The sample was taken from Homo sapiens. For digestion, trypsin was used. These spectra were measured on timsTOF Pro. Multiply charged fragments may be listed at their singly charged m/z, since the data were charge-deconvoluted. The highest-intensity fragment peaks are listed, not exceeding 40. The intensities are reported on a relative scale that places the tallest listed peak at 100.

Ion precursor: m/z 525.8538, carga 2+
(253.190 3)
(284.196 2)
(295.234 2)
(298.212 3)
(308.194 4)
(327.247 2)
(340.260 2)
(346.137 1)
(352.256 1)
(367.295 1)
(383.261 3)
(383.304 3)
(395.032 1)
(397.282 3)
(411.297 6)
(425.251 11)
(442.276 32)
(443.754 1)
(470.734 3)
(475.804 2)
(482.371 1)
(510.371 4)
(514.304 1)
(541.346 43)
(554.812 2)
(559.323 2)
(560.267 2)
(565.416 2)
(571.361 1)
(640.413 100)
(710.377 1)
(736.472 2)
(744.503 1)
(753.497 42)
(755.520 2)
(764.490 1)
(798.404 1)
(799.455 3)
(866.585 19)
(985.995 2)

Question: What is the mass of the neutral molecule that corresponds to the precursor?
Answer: 1049.693 Da, i.e. (m/z − 1.00728) × 2.

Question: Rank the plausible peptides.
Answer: ALLLVVPLGR
P(correct): 0.99

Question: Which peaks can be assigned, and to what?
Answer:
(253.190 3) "?"
(284.196 2) "?"
(295.234 2) "?"
(298.212 3) "b3"
(308.194 4) "?"
(327.247 2) "?"
(340.260 2) "int LLL"
(346.137 1) "?"
(352.256 1) "?"
(367.295 1) "?"
(383.261 3) "?"
(383.304 3) "a4"
(395.032 1) "?"
(397.282 3) "?"
(411.297 6) "b4"
(425.251 11) "y4-NH3"
(442.276 32) "y4"
(443.754 1) "?"
(470.734 3) "?"
(475.804 2) "?"
(482.371 1) "?"
(510.371 4) "?"
(514.304 1) "?"
(541.346 43) "y5"
(554.812 2) "?"
(559.323 2) "?"
(560.267 2) "?"
(565.416 2) "?"
(571.361 1) "?"
(640.413 100) "y6"
(710.377 1) "?"
(736.472 2) "y7-NH3"
(744.503 1) "?"
(753.497 42) "y7"
(755.520 2) "?"
(764.490 1) "?"
(798.404 1) "?"
(799.455 3) "?"
(866.585 19) "y8"
(985.995 2) "?"

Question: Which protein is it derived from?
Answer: GTPase IMAP family member 4 (GIMAP4, Q9NUV9), residues 116 to 125.